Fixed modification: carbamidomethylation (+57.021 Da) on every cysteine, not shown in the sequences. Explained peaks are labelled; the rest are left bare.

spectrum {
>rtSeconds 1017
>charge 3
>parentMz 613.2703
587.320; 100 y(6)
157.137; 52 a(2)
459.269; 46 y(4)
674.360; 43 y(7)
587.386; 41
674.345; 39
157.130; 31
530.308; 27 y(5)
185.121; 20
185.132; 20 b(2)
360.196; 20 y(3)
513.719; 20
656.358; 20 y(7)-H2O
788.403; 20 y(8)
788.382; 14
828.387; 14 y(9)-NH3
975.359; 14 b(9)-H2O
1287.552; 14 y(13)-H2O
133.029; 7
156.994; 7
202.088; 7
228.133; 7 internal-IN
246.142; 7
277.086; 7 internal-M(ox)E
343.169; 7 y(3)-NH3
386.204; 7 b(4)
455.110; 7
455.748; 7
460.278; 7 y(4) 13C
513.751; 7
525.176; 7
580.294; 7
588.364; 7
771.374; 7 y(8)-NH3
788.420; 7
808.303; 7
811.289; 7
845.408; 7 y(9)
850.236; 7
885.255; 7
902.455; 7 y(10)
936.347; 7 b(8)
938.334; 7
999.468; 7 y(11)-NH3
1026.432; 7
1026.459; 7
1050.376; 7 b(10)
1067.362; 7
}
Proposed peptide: AINSM(ox)ECNGGNSGAVNAR - 99%
Mods: oxidation on M5 | Calculated mass: 1836.7843 Da | Precursor error: +2.6 ppm | Intensity explained: 61% | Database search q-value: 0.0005 | Neutral mass: 1836.789 Da | Order taken from the database: A1-I2, N3-S4, M5-N8, N16-R18

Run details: The sample was sourced from Vitis vinifera. Experimental condition: material: leaf apoplastic fluid; extract: apoplastic proteins, methanol/ammonium acetate precipitated, in-gel trypsin digest. Protease: trypsin. Instrument for these spectra: TripleTOF 6600.